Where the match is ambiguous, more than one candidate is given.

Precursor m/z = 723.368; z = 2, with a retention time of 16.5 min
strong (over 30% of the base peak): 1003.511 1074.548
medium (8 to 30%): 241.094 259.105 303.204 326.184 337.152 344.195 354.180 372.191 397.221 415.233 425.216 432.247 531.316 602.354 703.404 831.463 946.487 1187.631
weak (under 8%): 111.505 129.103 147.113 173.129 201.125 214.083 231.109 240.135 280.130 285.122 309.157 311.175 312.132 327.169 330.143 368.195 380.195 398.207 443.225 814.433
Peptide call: GGGSLAGDQTAVEGVK, probability 99%
Protein: DctP family TRAP transporter solute-binding subunit (GFC01_00345, A0A6N7IM54); Location: 98-113; Neutral mass: 1444.721 Da; Specificity: one end was not made by the enzyme; Residues whose order the peaks leave open: G1-S4, G14-V15
Marked peaks:
y1-H2O: 129.10
y1: 147.11
int SL-CO: 173.13
int SL: 201.13
a4: 231.11
b4-H2O: 241.09
b4: 259.11
y3: 303.20
a5: 344.20
b5-H2O: 354.18
b5: 372.19
a6: 415.23
b6-H2O: 425.22
y4: 432.25
b6: 443.23
y5: 531.32
y6: 602.35
y7: 703.40
y8-NH3: 814.43
y8: 831.46
y9: 946.49
y10: 1003.51
y11: 1074.55
y12: 1187.63

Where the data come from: The sample was obtained from Desulfofundulus sp. TPOSR. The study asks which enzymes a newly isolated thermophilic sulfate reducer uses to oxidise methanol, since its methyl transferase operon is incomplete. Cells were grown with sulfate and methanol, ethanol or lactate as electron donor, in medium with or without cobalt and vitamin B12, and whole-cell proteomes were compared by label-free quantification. Experimental condition: strain: TPOSR (DSM 110707); genome: GCF_011393055.1; material: cells; treatment: methanol (20 mM) as electron donor; time: mid-exponential phase. The protease used was trypsin. MS/MS on Orbitrap Exploris 480, fragmentation by HCD.